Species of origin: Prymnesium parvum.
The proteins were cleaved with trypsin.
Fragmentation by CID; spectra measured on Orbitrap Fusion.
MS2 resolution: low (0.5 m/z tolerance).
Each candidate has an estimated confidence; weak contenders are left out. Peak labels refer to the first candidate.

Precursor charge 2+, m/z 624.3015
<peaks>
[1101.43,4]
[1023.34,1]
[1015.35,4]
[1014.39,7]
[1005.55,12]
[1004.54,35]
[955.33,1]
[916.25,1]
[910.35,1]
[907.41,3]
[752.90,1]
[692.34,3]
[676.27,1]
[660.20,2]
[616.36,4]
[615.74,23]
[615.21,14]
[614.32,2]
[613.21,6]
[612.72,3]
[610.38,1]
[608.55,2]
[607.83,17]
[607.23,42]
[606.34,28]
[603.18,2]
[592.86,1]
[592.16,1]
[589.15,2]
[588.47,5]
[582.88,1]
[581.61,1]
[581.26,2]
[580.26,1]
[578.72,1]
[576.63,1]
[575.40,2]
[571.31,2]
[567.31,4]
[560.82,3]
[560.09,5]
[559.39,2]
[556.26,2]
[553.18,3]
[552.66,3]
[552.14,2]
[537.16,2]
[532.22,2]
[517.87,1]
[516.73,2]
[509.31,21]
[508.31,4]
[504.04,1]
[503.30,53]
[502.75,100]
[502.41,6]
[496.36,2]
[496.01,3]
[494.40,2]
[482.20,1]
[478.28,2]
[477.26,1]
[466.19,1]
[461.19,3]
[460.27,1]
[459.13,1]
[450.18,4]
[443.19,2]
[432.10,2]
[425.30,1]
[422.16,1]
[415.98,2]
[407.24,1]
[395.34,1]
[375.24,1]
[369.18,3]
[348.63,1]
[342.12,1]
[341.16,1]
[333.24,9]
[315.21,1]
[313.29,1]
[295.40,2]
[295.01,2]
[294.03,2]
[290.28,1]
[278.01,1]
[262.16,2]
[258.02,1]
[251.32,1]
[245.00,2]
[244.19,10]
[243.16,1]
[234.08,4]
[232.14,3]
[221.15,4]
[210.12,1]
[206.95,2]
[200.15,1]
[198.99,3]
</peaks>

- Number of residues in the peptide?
  Its length is 12 residues.

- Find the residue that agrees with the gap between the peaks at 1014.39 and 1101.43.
  The step is 87.04; serine (S) has residue mass 87.03 and matches it.

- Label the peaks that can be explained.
  234.08 y2
333.24 y3
461.19 y4
692.34 y6
907.41 y8
1004.54 y9
502.75 y9^2
244.19 b3
1014.39 b10
1101.43 b11
615.21 precursor-H2O^2
1005.55 y9 13C
1015.35 b10 13C

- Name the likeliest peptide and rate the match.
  {"SGVPSQC(+57.02)AQVSK": "near certain"}

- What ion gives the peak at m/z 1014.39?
  That's b10 at m/z 1014.39, in other words the first 10 residues (SGVPSQCAQV), charge 1+.

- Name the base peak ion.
  m/z 502.75 = y9^2; the last 9 residues (PSQCAQVSK), charge 2+.

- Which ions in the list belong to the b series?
  b3, b10 and b11.